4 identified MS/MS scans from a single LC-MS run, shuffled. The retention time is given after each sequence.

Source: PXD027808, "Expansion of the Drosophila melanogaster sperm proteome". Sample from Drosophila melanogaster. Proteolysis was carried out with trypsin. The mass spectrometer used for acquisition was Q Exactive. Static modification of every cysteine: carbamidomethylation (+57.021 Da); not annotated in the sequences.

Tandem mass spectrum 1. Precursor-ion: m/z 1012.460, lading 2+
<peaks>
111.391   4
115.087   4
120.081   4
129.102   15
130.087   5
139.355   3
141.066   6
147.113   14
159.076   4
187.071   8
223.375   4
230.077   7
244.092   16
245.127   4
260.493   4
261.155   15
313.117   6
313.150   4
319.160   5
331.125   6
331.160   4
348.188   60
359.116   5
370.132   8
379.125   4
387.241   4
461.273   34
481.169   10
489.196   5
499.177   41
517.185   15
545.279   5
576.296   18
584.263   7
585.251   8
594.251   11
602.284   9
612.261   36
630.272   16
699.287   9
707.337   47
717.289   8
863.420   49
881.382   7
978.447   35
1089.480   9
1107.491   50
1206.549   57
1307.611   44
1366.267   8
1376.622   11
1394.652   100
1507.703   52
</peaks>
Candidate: GTDGGELSTVEDGVMDISNK (confidence 99%)
Annotated peaks:
129.10 → y1-H2O
130.09 → y1-NH3
141.07 → b2-H2O
147.11 → y1
159.08 → b2
187.07 → internal GE
230.08 → internal DGG
244.09 → internal GGE
261.16 → y2
313.12 → b4-H2O
331.13 → b4
331.16 → y3-NH3
348.19 → y3
359.12 → internal DGGE
370.13 → b5-H2O
461.27 → y4
489.20 → a6
499.18 → b6-H2O
517.19 → b6
576.30 → y5
612.26 → b7-H2O
630.27 → b7
699.29 → b8-H2O
707.34 → y6
863.42 → y8
978.45 → y9
1089.48 → y10-H2O
1107.49 → y10
1206.55 → y11
1307.61 → y12
1376.62 → y13-H2O
1394.65 → y13
1507.70 → y14
Recorded at 73.0 min

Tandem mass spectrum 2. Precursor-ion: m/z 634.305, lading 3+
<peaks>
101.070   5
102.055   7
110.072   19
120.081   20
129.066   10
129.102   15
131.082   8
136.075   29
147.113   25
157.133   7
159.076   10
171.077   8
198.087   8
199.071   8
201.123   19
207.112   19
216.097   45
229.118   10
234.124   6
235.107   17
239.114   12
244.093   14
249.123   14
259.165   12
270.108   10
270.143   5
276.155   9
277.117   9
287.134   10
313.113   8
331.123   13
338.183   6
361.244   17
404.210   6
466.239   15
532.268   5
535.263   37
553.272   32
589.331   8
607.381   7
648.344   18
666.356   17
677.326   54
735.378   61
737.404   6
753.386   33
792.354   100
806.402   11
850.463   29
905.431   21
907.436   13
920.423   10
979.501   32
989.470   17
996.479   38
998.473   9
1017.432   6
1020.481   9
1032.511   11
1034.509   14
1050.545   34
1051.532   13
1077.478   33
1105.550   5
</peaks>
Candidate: HTVQSLSAGDIDGCALEK (confidence 99%)
Annotated peaks:
101.07 → imm Q
102.06 → imm E
110.07 → imm H
129.07 → internal AG
129.10 → y1-H2O
131.08 → internal SA-CO
147.11 → y1
159.08 → internal SA
201.12 → internal TV
229.12 → internal DI
239.11 → b2
244.09 → internal AGD
276.16 → y2
331.12 → internal SAGD
338.18 → b3
466.24 → b4
535.26 → b5-H2O
553.27 → b5
648.34 → b6-H2O
666.36 → b6
677.33 → y6
735.38 → b7-H2O
753.39 → b7
792.35 → y7
806.40 → b8-H2O
905.43 → y8
996.48 → b10
1077.48 → y10
Probably co-isolated: TNAENEFVTIK (2+, m/z 633.32): b2 216.10, b3 287.13, y3 361.24, y5 607.38, y7 850.46, y9 1050.55
Recorded at 53.2 min

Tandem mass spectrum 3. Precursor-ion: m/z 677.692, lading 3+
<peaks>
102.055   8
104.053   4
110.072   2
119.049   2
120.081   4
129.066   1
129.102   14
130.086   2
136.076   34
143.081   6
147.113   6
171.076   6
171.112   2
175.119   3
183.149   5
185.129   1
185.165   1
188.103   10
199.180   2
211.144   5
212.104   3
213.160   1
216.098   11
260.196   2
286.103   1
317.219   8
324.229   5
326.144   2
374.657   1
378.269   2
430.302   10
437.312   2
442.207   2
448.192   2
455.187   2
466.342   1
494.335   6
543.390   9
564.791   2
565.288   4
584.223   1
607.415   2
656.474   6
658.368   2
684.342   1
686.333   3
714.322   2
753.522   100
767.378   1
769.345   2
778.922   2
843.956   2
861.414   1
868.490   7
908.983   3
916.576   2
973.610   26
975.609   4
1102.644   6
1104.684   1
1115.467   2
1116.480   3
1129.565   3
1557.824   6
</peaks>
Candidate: NTMKPNNEEGYPLLLGLK (confidence 99%)
Annotated peaks:
102.06 → imm E
104.05 → imm M
129.10 → y1-H2O
130.09 → y1-NH3
136.08 → imm Y
147.11 → y1
171.11 → internal LG
183.15 → internal PL-CO
188.10 → a2
211.14 → internal PL
212.10 → internal PN
216.10 → b2
260.20 → y2
317.22 → y3
324.23 → internal PLL
326.14 → internal PNN
430.30 → y4
437.31 → internal PLLL
455.19 → internal PNNE
494.34 → internal PLLLG
543.39 → y5
607.42 → internal PLLLGL
656.47 → y6
686.33 → b6
753.52 → y7
778.92 → y14^2+
916.58 → y8
973.61 → y9
1102.64 → y10
1115.47 → b10
Recorded at 71.4 min

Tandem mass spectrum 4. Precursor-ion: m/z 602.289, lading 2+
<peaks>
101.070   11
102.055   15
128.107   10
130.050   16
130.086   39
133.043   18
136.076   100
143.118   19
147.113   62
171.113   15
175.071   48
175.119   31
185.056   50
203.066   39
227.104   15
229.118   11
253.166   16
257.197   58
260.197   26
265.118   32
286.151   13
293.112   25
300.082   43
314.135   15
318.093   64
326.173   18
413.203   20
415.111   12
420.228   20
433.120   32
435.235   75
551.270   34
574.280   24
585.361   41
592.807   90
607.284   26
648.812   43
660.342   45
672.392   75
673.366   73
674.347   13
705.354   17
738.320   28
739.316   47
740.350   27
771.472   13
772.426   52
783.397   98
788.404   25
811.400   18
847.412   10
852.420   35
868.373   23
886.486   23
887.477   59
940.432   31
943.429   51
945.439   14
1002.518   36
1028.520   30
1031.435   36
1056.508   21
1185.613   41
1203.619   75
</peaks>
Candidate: DSDDVSPEVLK (confidence 99%)
Annotated peaks:
102.06 → imm E
130.09 → y1-NH3
147.11 → y1
175.07 → a2
185.06 → b2-H2O
203.07 → b2
260.20 → y2
300.08 → b3-H2O
314.14 → internal SPE
318.09 → b3
326.17 → internal PEV
413.20 → internal VSPE
415.11 → b4-H2O
433.12 → b4
435.24 → y8-NH3^2+
585.36 → y5
672.39 → y6
886.49 → y8
Probably co-isolated: ERPDLEAEKNNLIVQGADNKR (4+, m/z 603.07): y1 175.12, b2 286.15, y6 660.34, y7 788.40, b7 811.40, b8 940.43
Recorded at 50.5 min